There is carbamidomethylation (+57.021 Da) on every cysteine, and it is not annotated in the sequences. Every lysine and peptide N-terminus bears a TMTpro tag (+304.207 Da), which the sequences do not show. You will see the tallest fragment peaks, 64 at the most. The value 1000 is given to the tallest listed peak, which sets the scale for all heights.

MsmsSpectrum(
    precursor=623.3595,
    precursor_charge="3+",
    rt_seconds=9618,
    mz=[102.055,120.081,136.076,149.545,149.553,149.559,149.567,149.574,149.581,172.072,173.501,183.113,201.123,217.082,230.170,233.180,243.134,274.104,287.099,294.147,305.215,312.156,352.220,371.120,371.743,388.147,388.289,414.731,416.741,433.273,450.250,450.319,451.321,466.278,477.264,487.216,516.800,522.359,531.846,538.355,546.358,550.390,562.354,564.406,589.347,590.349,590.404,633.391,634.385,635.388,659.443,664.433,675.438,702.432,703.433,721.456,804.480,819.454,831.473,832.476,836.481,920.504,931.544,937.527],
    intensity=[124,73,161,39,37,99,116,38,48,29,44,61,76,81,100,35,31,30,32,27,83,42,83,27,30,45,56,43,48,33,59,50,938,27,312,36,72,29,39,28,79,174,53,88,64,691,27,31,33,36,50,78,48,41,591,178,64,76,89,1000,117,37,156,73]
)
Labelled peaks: 102.055 (immonium E), 172.072 (internal GN), 183.113 (internal VT-H2O), 201.123 (internal VT), 217.082 (internal TD), 243.134 (internal LE), 274.104 (internal TDG), 287.099 (internal DGN), 305.215 (whole tag), 388.147 (internal TDGN), 451.321 (y1), 477.264 (b2), 550.390 (y2), 562.354 (a3), 590.349 (b3), 664.433 (y3), 675.438 (a4), 703.433 (b4), 721.456 (y4), 804.480 (a5), 819.454 (y5-NH3), 832.476 (b5), 836.481 (y5), 920.504 (y6-NH3), 931.544 (b6), 937.527 (y6)
Best candidate: GDLLEVTDGNVK
Reliability: 99%
Elemental formula: C69[13C]14H140N16[15N]4O27
Intensity explained: 72%
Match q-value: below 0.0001
Source protein: N-alpha-acetyltransferase 25, NatB auxiliary subunit (Naa25, Q8BWZ3)
Protein positions: 821-832
Protein's organism: Mus musculus
Neutral mass: 1867.057 Da
Order not fixed by the main ion series: G1-D2

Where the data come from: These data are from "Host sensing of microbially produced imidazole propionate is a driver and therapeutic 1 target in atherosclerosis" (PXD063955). The sample derives from Mus musculus. The study tests whether the microbial metabolite imidazole propionate (ImP) drives atherosclerosis through the imidazoline-1 receptor in myeloid cells. Mouse bone marrow-derived macrophages and embryonic fibroblasts were treated in vitro with or without ImP (10 µM), with or without the receptor antagonist AGN192403, for 3 h, then analysed by proteomics and phosphoproteomics. Enzyme: trypsin. Recorded with HCD fragmentation (instrument: Orbitrap Fusion).